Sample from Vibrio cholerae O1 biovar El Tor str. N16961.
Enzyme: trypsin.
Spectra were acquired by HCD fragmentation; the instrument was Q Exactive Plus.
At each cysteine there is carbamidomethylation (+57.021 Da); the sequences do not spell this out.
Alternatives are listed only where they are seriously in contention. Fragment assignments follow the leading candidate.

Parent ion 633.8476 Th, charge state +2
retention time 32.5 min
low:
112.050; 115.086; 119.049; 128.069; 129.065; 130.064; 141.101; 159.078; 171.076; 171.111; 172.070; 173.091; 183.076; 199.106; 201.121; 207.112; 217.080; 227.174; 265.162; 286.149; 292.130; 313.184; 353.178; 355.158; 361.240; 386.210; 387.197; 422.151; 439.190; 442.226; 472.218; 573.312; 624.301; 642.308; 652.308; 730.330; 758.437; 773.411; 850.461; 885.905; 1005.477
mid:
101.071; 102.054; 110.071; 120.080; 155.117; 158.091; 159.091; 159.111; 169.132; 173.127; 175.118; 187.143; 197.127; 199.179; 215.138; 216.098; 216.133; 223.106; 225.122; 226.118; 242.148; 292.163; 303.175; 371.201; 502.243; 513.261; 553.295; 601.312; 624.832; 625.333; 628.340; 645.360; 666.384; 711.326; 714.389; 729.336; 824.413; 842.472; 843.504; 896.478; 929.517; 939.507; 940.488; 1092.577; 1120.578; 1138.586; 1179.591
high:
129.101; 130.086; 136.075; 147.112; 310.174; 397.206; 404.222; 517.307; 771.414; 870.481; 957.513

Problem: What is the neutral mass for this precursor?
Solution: (m/z − 1.00728) × 2 = 1265.681 Da.

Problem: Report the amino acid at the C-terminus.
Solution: Lysine (K)

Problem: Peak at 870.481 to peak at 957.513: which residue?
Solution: The gap comes to 87.032. The residue that fits is serine (S), residue mass 87.032.

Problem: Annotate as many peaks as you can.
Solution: 136.075: immonium Y; 129.101: y_1-H2O; 147.112: y_1; 771.414: b_7; 957.513: b_9; 397.206: y_3; 870.481: b_8; 310.174: y_2; 130.086: y_1-NH3; 714.389: b_6; 553.295: y_5; 1120.578: b_10; 371.201: b_3; 601.312: b_5; 939.507: b_9-H2O; 1092.577: y_10-H2O; 625.333: precursor-NH3^2; 929.517: a_9; 896.478: y_8; 666.384: y_6; 292.163: y_2-H2O; 940.488: b_9-NH3; 624.832: precursor-H2O^2; 502.243: b_4; 573.312: a_5; 386.210: b_7^2; 171.111: IG internal

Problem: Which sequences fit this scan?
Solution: RVDMVIGVSYK (very strong, 99%)

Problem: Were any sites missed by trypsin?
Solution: 1: after R1.

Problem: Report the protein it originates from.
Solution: Small-conductance mechanosensitive channel (VC_0480, Q9KUN5), residues 191 to 201.

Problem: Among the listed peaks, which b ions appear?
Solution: b3, b4, b5, b6, b7, b8, b9 and b10.